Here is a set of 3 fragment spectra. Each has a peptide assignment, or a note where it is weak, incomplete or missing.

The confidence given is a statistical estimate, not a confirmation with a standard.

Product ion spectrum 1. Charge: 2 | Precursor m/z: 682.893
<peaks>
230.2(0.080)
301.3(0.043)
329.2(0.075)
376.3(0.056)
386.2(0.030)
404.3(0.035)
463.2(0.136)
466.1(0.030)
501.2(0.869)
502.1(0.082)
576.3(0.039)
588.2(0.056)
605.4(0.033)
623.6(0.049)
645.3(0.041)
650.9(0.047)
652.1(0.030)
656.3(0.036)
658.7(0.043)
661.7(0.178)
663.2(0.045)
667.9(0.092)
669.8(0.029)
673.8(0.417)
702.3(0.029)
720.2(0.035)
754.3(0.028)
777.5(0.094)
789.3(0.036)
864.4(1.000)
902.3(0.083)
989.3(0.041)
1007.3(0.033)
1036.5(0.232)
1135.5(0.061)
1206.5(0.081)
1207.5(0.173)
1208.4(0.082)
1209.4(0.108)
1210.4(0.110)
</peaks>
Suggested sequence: [TMT6plex]-VGDSGGSISK[TMT6plex]
Probability: 99%
Could also be: none found
Share of listed intensity explained: 69%
Bond coverage: 8 of 9
Assigned peaks:
- y7, 864.4
- b3, 501.2
- precursor-H2O++, 673.8
- y9, 1036.5
- y2, 463.2
- y6, 777.5
- b8, 902.3
- b3 isotope, 502.1
- b1, 329.2
- b4, 588.2
- y1, 376.3
- y4, 663.2
- a1, 301.3
- y3, 576.3
- b7, 789.3
- b2, 386.2
- b6, 702.3

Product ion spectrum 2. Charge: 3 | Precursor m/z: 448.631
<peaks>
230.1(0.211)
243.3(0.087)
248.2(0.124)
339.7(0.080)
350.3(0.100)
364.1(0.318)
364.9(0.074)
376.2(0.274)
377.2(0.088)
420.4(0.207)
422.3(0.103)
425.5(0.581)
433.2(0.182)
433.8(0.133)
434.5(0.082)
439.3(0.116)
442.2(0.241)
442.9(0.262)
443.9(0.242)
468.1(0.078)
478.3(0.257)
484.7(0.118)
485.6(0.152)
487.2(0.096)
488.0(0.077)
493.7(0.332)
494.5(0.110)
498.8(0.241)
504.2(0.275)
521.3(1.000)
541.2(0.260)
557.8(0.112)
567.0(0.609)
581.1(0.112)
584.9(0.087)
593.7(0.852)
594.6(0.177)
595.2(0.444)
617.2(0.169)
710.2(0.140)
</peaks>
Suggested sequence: [TMT6plex]-RVIELQK[TMT6plex]
Probability: 60%
Could also be: [TMT6plex]-VREIIQK[TMT6plex] (30%)
Different peptides fit this precursor.
Assigned peaks, taking the likeliest candidate:
- b4++, 364.1
- y2, 504.2
- y1, 376.2
- y3, 617.2
- b6++, 484.7
- y1 isotope, 377.2
- b2++, 243.3
- b2-NH3, 468.1

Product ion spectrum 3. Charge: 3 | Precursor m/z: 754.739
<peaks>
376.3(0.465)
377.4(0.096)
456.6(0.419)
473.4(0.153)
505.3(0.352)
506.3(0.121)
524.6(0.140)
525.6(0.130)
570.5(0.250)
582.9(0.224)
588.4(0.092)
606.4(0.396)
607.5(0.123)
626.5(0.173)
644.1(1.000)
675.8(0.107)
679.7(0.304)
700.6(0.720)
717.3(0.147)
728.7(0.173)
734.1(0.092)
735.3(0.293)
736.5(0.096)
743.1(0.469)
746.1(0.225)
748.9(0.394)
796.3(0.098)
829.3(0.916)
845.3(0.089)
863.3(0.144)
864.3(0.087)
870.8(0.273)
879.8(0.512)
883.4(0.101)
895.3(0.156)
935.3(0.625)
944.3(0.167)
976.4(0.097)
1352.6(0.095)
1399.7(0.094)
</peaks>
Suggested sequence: [TMT6plex]-AEAGPVEQQFLQETEK[TMT6plex]
Probability: 99%
Could also be: none found
Share of listed intensity explained: 73%
Bond coverage: 9 of 15
Assigned peaks:
- b10++, 644.1
- b13++, 829.3
- b11++, 700.6
- b15-H2O++, 935.3
- b14++, 879.8
- y1, 376.3
- y3, 606.4
- precursor-H2O+++, 748.9
- y2, 505.3
- y4, 735.3
- b9++, 570.5
- y10-H2O++, 746.1
- y8++, 626.5
- b15++, 944.3
- a3, 473.4
- y4-H2O, 717.3
- y5, 863.3
- y3 isotope, 607.5
- b7, 883.4
- y6, 976.4
- y1 isotope, 377.4
- b11, 1399.7
- y3-H2O, 588.4
- y5-H2O, 845.3
- y5 isotope, 864.3

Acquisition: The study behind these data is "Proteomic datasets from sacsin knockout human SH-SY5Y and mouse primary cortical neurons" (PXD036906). Taxon: Mus musculus. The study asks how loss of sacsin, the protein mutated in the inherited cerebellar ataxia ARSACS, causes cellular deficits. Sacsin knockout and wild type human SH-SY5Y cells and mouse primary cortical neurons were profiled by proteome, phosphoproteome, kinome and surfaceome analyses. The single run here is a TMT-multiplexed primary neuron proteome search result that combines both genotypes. Proteolysis was carried out with trypsin. The technique used to fragment the peptides was CID. MS2 resolution: low (0.5 m/z tolerance).